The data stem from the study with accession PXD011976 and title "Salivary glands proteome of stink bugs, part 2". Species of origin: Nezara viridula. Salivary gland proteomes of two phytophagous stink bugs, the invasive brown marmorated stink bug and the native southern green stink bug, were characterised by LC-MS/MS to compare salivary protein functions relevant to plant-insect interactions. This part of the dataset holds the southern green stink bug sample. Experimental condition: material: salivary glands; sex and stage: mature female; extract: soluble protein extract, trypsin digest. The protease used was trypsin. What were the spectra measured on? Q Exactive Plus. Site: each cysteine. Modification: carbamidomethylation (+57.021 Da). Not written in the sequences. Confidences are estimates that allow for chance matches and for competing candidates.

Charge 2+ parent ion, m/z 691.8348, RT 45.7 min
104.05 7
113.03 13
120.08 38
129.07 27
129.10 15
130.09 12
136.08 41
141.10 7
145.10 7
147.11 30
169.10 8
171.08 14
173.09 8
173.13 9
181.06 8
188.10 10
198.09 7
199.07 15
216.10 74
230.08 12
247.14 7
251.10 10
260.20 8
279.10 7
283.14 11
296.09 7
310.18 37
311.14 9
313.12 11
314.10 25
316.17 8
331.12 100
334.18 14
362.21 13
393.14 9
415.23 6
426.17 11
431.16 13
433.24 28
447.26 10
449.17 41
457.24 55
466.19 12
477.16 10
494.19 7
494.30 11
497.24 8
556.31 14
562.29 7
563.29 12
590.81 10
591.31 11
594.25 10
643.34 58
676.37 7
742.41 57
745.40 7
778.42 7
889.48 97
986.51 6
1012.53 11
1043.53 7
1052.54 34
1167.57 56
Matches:
1. TNDYFVSVFYK (very strong)
Modified residues: none | Formula: C67H91N13O19 | Theoretical neutral mass: 1381.6554 Da | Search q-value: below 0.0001 | Protein match: acid phosphatase (NEZAVI_LOCUS8492, A0A9P0MQG2) | Position in protein: 321-331 | Organism: Nezara viridula | Neutral mass: 1381.655 Da
Matched peaks: b3 (331.12); y7 (889.48); b2 (216.10); y5 (643.34); y6 (742.41); y9 (1167.57); y3 (457.24); imm Y (136.08); imm F (120.08); y2 (310.18); y8 (1052.54); y1 (147.11); int. FVSV (433.24); b3-NH3 (314.10); b2-NH3 (199.07); y1-H2O (129.10); y4 (556.31); int. FVS (334.18); y1-NH3 (130.09); int. ND (230.08); a4 (466.19); b3-H2O (313.12); int. DYF (426.17); int. YF-CO (283.14); int. DY-CO (251.10); b4-NH3 (477.16); a2 (188.10); int. NDY (393.14); int. YF (311.14); int. FVS-H2O (316.17); int. YFVS (497.24); b2-H2O (198.09); int. DY (279.10); int. FV (247.14); b4 (494.19)